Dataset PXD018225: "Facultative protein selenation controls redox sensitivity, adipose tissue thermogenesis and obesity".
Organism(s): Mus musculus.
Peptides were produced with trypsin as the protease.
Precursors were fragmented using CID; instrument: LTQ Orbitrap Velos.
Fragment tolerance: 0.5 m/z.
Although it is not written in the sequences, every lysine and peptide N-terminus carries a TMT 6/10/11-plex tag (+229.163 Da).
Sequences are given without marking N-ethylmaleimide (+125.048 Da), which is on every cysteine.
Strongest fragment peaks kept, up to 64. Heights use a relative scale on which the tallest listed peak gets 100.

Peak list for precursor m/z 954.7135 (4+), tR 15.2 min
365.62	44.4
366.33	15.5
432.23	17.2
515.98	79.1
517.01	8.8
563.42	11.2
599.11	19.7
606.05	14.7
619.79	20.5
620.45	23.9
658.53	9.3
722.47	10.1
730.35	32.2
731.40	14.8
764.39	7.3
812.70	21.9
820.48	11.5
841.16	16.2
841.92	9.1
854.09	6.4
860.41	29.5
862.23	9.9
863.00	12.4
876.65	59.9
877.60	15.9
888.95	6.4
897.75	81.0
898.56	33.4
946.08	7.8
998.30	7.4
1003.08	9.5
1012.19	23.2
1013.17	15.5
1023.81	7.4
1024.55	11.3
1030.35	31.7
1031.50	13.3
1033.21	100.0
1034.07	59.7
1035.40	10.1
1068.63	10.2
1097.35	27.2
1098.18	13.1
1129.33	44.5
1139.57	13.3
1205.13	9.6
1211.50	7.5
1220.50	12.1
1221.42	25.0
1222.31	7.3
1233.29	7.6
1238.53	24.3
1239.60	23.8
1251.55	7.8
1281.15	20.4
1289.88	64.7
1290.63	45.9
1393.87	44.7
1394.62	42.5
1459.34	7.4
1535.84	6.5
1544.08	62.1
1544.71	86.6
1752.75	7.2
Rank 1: GDRGDP(+15.99)GPAGLP(+15.99)GSQGAP(+15.99)GTPGPVGAP(+15.99)GDAGQRGEP(+15.99)GSR 30% or anything else 70%
Annotated peaks: 365.62 b5^2+; 432.23 y4; 515.98 y10^2+; 563.42 b10^2+; 619.79 b11^2+; 658.53 y13^2+; 722.47 y15^2+; 730.35 b5; 731.40 b5 iso1; 812.70 b15^2+; 820.48 y17^2+; 841.16 b16^2+; 854.09 y28-H2O^3+; 860.41 y28^3+; 876.65 b17^2+; 897.75 y19^2+ or y29^3+; 1003.08 b20-H2O^2+; 1012.19 b20^2+; 1030.35 y10; 1031.50 y10 iso1; 1033.21 y22^2+; 1068.63 y23^2+ or b9; 1097.35 y24^2+ or a10; 1220.50 b11-H2O; 1221.42 b11-NH3; 1222.31 b11-NH3 iso1; 1233.29 y27^2+; 1238.53 b11; 1239.60 b11 iso1; 1251.55 b26^2+; 1289.88 y28^2+; 1393.87 b29^2+; 1544.08 y34^2+